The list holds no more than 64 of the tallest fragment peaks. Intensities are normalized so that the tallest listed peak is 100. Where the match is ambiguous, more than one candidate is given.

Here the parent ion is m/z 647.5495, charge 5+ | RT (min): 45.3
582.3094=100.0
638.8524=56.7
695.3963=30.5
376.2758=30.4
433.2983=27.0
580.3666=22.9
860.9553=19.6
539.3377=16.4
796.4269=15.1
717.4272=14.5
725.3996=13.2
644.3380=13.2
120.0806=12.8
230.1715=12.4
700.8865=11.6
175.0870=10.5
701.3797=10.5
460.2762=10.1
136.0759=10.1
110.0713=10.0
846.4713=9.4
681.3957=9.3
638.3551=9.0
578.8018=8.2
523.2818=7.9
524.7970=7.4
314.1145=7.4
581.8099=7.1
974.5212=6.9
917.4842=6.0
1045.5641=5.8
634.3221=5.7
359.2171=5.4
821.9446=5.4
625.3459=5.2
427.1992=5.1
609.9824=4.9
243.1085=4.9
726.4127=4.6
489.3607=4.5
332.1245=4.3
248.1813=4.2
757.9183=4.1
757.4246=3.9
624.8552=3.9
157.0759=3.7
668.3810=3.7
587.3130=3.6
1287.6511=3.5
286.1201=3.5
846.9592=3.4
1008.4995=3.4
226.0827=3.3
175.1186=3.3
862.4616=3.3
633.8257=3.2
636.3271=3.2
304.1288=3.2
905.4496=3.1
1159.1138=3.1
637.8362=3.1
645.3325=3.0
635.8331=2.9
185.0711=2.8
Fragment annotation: 376.2758 y1; 433.2983 y2; 580.3666 y3; 717.4272 y4; 359.2171 y4^2; 846.4713 y5; 974.5212 y6; 1045.5641 y7; 523.2818 y7^2; 587.3130 y8^2; 1287.6511 y9; 644.3380 y9^2; 700.8865 y10^2; 757.4246 y11^2; 821.9446 y12^2; 460.2762 b5^2; 524.7970 b6^2; 582.3094 b7^2; 638.8524 b8^2; 695.3963 b9^2; 796.4269 b10^2; 860.9553 b11^2; 917.4842 b12^2; 578.8018 y8-NH3^2; 243.1085 int(NQ); 304.1288 int(W(+15.99)E-CO); 314.1145 int(W(+15.99)E-H2O); 332.1245 int(W(+15.99)E); 110.0713 imm H; 120.0806 imm F; 230.1715 intact tag
ID: (+229.16)-SMGGK(+229.16)EDLIW(+15.99)ELLNQAQEHFGK(+229.16) - 99%
Modifications: a TMT 6/10/11-plex tag on the N-terminus, a TMT 6/10/11-plex tag on K5, oxidation on W10 and a TMT 6/10/11-plex tag on K22 | Taxon: Homo sapiens

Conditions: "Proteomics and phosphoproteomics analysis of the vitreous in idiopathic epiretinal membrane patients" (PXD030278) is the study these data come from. organism=Homo sapiens. Sample conditions: material: vitreous humor. Proteins were digested with trypsin. Mass spectrometer Orbitrap Exploris 480, fragmentation HCD.